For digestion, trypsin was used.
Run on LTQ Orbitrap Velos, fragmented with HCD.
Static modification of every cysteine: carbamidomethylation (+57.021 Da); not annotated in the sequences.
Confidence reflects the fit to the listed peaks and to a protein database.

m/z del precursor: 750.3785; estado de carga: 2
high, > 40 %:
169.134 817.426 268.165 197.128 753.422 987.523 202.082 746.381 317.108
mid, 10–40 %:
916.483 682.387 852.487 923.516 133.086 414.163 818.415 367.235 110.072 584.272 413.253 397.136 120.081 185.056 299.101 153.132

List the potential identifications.
SNDPVAVAFADM[Oxidation]LK[Label:13C(6)]
P(correct): 0.99

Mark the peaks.
y1+ = 153.132 | y3+ = 413.253 | y6+ = 746.381 | y7+ = 817.426 | y8+ = 916.483 | y9+ = 987.523 | b2+ = 202.082 | b3+ = 317.108 | b4+ = 414.163 | b6+ = 584.272 | y6-CH4SO+ = 682.387 | y7-CH4SO+ = 753.422 | y8-CH4SO+ = 852.487 | b2-NH3+ = 185.056 | b3-H2O+ = 299.101 | b4-NH3+ = 397.136 | int(PV-CO) = 169.134 | int(PV) = 197.128 | int(PVA) = 268.165 | int(PVAV) = 367.235 | immonium F = 120.081

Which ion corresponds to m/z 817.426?
m/z 817.426 is labelled y7+, which refers to the last 7 residues (AFADMLK), charge 1+.

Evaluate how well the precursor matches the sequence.
Taking 750.3789 as the calculated m/z, the error equals -0.6 ppm.

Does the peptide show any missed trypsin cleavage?
There are none.

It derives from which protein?
Tropomodulin-3 (Tmod3, Q9JHJ0), residues 239 to 252.